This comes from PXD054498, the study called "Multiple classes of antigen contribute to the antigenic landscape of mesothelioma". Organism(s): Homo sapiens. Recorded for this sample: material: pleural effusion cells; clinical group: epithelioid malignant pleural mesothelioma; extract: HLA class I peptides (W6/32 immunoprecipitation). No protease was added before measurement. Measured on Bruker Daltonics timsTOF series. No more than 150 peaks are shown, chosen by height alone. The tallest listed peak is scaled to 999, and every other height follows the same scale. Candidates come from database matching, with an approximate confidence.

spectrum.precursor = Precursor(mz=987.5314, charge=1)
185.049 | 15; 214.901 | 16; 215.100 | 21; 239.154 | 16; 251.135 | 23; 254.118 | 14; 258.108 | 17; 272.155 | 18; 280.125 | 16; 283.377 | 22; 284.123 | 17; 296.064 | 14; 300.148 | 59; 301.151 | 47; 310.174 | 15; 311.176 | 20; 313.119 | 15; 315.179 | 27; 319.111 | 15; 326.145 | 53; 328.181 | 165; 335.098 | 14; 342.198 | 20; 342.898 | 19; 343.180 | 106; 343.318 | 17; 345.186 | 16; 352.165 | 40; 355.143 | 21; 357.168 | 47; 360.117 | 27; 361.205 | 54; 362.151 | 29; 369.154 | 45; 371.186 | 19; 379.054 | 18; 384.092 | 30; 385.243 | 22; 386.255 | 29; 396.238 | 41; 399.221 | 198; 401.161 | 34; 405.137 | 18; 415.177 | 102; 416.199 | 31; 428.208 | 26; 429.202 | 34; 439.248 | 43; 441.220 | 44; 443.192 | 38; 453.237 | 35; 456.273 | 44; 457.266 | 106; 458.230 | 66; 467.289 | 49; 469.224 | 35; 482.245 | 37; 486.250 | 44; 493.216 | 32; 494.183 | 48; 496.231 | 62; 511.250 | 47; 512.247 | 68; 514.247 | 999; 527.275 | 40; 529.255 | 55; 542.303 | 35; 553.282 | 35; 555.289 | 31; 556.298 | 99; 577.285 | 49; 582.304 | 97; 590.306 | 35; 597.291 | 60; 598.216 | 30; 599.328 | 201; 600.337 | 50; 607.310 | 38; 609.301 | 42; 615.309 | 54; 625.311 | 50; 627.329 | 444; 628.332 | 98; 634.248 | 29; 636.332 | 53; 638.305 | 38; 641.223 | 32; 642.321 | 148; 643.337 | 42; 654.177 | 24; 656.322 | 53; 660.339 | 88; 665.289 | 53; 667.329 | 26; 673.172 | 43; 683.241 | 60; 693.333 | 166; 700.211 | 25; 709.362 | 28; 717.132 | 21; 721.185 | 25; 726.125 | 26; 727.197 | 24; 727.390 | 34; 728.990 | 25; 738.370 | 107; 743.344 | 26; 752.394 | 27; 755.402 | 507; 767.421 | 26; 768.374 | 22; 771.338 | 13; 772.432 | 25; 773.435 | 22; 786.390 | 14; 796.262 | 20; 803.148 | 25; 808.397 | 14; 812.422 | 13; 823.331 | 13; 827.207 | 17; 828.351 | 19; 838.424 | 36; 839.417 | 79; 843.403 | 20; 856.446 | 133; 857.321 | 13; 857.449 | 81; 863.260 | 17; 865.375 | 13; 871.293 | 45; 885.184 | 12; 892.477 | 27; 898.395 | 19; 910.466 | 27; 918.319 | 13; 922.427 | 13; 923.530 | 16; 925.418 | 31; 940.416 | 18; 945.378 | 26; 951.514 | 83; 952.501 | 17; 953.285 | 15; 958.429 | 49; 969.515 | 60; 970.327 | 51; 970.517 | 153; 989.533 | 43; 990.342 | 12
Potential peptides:
#1 DVIADIQTI (99%)
Elemental formula: C43H74N10O16
Matched intensity: 51%
Bond coverage: 7 of 8
From protein: Protein PRR14L (PRR14L, Q5THK1)
Species: Homo sapiens
Precursor neutral mass: 986.524 Da
Residues the ladder does not order: D1-V2
Assignments: 514.247 = b5, 755.402 = b7, 627.329 = b6, 599.328 = a6, 399.221 = b4, 328.181 = b3, 970.517 = prec-NH3, 642.321 = y6-H2O, 856.446 = b8, 738.370 = b7-NH3, 457.266 = y4-NH3, 628.332 = b6 13C, 660.339 = y6, 857.449 = b8 13C, 839.417 = b8-NH3, 496.231 = b5-H2O, 969.515 = prec-H2O, 300.148 = internal IAD, 361.205 = y3, 600.337 = a6 13C, 357.168 = internal DIQ, 456.273 = y4-H2O, 486.250 = a5, 643.337 = y6-NH3, 609.301 = b6-H2O, 838.424 = b8-H2O, 727.390 = a7, 428.208 = internal ADIQ, 215.100 = b2